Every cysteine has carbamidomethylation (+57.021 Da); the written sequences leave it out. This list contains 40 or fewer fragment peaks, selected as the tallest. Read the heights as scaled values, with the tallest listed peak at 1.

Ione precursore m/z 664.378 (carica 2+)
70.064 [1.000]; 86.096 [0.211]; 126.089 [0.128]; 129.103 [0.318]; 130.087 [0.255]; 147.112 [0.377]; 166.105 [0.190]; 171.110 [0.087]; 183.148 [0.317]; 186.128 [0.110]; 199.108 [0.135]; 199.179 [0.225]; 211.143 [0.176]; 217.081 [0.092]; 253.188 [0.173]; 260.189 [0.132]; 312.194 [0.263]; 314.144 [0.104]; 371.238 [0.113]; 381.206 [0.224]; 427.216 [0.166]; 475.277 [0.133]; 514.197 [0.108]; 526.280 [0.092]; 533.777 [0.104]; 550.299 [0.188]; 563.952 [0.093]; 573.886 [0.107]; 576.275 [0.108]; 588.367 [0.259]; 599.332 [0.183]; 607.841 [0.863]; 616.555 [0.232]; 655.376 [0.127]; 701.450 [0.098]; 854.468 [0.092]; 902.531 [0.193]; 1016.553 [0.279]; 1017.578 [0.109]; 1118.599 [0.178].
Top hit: LPTDEALLSQIK [confident, 99%]
Mods: none; Calculated mass: 1326.7395 Da; Explained intensity: 64%; Source protein: Eukaryotic translation initiation factor 5A (L484_013212, W9S3D3); Residues: 117-128; Precursor neutral mass: 1326.741 Da; Order not fixed by the main ion series: E5-A6, S9-I11
Assigned peaks: 147.112: y(1) | 475.277: y(4) | 588.367: y(5) | 701.450: y(6) | 1016.553: y(9) | 607.841: y(11)²⁺ | 211.143: b(2) | 312.194: b(3) | 427.216: b(4) | 129.103: y(1)-H2O | 130.087: y(1)-NH3 | 550.299: y(10)-H2O²⁺ | 183.148: a(2) | 655.376: prec-H2O²⁺ | 171.110: int. PT-CO | 199.108: int. PT | 217.081: int. TD | 70.064: immonium P | 86.096: immonium L/I

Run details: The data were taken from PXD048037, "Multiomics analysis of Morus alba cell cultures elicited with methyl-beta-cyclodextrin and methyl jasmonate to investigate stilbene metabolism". The sample was sourced from Morus alba. Experimental condition: material: suspension culture cells; extract: total protein, phenol extraction, tryptic digest. The sample was digested using trypsin. Note that the data were acquired on 6550 iFunnel Q-TOF LC/MS with CID fragmentation.